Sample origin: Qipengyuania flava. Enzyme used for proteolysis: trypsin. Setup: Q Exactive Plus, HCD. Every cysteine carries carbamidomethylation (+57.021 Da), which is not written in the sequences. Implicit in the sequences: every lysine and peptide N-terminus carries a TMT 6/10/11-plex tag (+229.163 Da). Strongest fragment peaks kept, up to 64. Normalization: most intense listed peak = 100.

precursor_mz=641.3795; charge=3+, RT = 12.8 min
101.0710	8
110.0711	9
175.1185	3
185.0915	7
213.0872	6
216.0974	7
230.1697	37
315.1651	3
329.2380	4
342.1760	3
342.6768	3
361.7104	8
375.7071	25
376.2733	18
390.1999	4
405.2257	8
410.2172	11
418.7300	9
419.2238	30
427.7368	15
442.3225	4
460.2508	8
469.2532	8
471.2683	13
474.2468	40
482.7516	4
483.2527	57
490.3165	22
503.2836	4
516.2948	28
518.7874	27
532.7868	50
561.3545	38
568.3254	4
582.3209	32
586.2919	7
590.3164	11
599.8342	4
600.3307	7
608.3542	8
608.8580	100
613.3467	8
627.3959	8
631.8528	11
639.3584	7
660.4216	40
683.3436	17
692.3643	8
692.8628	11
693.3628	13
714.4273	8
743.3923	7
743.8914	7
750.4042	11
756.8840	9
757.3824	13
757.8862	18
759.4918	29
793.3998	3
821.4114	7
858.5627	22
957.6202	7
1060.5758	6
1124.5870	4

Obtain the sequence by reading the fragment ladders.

The precursor is at m/z 641.3795, its charge is 3+, and its neutral mass is 1921.117 Da.

The y ions, taken from the C-terminus, build up from water plus a proton (19.018):
y1 376.2733: +357.2555 = K(+229.16)
y2 490.3165: +114.0432 = N
y3 561.3545: +71.0380 = A
y4 660.4216: +99.0671 = V
y5 759.4918: +99.0702 = V
y6 858.5627: +99.0709 = V
y7 957.6202: +99.0575 = V
From the last y ion to the intact peptide (MH+): 964.50 = an unassigned stretch

We read the b series from the N-terminus, starting from a proton (1.007):
b? 516.2948: +515.2875 = an unassigned stretch
b? 613.3467: +97.0519 = P
b? 750.4042: +137.0575 = H

Between the cleavages of b 750.4042 and y 957.6202, by the precursor mass: 215.11 = a gap that could be N + T, or Q + S

The steps fix [gap 515.2875]PH[gap 215.11]VVVVANK, where a mass stands for residues that they leave open.

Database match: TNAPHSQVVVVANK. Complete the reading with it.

(+229.16)-TNA accounts for the 515.2875 gap (calc. 515.291).
SQ accounts for the 215.11 gap (calc. 215.091).
Its calculated mass is 1921.115 Da, and the precursor gives 1921.117.

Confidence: 99%
Ion assignments:
483.2527 b7²⁺
532.7868 b8²⁺
474.2468 b7-H2O²⁺
660.4216 y4
561.3545 y3
230.1697 intact tag
582.3209 b9²⁺
419.2238 b6²⁺
759.4918 y5
516.2948 b3
375.7071 b5²⁺
490.3165 y2
858.5627 y6
376.2733 y1
410.2172 b6-H2O²⁺
631.8528 b10²⁺
750.4042 b5
110.0711 imm H
613.3467 b4
101.0710 imm Q
957.6202 y7
216.0974 internal SQ
315.1651 internal SQV